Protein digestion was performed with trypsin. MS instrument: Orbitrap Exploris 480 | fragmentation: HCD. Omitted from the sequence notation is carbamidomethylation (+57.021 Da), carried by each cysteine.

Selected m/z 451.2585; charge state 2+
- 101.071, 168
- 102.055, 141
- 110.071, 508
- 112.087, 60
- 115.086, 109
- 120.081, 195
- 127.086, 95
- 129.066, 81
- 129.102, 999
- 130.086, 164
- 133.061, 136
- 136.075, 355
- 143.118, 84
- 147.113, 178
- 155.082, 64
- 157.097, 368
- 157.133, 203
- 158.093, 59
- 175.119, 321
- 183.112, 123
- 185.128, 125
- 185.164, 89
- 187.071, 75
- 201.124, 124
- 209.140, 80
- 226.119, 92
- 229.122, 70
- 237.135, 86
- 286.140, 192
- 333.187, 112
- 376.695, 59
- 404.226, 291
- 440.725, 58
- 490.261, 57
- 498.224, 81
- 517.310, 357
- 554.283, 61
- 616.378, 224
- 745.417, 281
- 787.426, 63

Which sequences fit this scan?
* GVEVLASAR 0.99

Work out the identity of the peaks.
y1+ 175.12 | y3+ 333.19 | y4+ 404.23 | y5+ 517.31 | y6+ 616.38 | y7+ 745.42 | b2+ 157.10 | b3+ 286.14 | y1-NH3+ 158.09 | a2+ 129.10 | int(LA-CO) 157.13 | int(LA) 185.13 | imm. E 102.06 | imm. R-NH3 112.09

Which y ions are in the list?
y1, y3, y4, y5, y6 and y7.